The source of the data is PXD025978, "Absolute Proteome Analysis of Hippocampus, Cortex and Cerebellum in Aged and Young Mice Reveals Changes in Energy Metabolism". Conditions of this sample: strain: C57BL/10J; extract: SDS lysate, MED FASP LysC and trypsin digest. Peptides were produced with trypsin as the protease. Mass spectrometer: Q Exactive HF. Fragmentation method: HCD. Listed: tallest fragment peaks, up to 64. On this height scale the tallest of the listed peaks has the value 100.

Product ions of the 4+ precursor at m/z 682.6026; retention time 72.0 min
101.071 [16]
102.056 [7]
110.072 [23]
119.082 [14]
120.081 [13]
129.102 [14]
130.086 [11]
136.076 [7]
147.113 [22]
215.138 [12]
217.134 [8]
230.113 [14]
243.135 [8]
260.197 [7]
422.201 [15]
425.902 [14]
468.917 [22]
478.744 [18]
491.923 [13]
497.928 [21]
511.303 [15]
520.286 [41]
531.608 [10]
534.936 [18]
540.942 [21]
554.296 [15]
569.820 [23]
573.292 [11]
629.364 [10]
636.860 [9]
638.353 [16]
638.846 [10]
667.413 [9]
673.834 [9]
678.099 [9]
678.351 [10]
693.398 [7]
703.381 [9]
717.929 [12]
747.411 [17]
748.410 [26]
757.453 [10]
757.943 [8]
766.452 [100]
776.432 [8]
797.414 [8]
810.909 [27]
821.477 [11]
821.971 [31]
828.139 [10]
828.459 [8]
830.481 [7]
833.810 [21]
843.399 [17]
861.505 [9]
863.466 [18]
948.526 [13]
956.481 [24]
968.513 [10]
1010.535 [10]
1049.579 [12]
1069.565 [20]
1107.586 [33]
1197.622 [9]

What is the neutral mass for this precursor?
Applying (m/z − 1.00728) × 4 yields 2726.381 Da.

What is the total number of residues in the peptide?
The peptide is 25 residues long.

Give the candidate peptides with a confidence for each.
{"EGRIRGAALDVHESEPFSFSQGPLK": 0.99}

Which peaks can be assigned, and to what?
520.286 (b10²⁺), 1107.586 (y10), 810.909 (b15²⁺), 569.820 (b11²⁺), 110.072 (immonium H), 468.917 (b13³⁺), 147.113 (y1), 540.942 (b15³⁺), 497.928 (b14³⁺), 863.466 (y8), 101.071 (immonium Q), 638.353 (b12²⁺), 554.296 (y10²⁺), 425.902 (b12³⁺), 129.102 (y1-H2O), 120.081 (immonium F), 573.292 (b16³⁺), 130.086 (y1-NH3), 629.364 (y6), 678.351 (prec-NH3⁴⁺), 1010.535 (y9), 678.099 (prec-H2O⁴⁺), 776.432 (y7), 102.056 (a1), 260.197 (y2)